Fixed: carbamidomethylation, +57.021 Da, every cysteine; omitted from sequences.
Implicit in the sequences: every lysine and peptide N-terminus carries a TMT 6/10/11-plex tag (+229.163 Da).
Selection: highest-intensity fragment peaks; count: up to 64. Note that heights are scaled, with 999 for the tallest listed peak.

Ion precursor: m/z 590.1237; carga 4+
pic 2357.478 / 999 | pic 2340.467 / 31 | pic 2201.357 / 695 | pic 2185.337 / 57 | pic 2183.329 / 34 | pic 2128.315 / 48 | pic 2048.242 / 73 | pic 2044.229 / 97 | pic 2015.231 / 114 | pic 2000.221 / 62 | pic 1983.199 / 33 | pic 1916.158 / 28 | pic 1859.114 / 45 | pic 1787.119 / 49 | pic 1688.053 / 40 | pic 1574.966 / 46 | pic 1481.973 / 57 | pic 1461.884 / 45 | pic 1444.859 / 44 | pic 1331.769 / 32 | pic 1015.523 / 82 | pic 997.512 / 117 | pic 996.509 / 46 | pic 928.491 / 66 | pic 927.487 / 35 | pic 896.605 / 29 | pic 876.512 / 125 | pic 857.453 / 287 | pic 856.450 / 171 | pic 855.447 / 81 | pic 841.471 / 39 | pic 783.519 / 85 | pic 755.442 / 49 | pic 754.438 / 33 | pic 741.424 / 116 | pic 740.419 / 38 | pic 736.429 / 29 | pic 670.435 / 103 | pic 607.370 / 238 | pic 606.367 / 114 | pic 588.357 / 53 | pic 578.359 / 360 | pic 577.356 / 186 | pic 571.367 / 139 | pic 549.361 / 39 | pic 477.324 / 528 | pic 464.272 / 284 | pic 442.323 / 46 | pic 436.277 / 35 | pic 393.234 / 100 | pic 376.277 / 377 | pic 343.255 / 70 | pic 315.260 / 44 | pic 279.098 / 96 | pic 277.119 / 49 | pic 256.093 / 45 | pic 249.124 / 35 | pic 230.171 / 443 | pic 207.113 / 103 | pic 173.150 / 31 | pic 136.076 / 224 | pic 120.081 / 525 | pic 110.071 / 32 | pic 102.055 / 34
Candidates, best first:
1. IVEVLLIKDRETNK, 95%
Mods: only the fixed ones; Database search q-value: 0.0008; Protein: RNA binding motif protein, X-linked-like-1 (RBMXL1, Q96E39); Organism: Homo sapiens; Order not shown by the fragments: I7-D9, R10-N13
Fragment assignments: y1 (376.277), y5 (876.512), y8 (1461.884), y9 (1574.966), y10 (1688.053), y11 (1787.119), y12 (1916.158), y13 (2015.231), b1 (343.255), b2 (442.323), b3 (571.367), b4 (670.435), b5 (783.519), b6 (896.605), b9 (1481.973), y7-17 (1331.769), y8-17 (1444.859), a1 (315.260), parent (2357.478), E immonium (102.055), tag ion (230.171)

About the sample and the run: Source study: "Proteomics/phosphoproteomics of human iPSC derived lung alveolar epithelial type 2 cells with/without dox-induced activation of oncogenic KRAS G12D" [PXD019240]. The biological material was derived from Homo sapiens. Enzyme used for proteolysis: trypsin. Analysis was carried out on Q Exactive HF-X. Processing: isotope clusters collapsed and converted to charge 1; other peaks left as measured.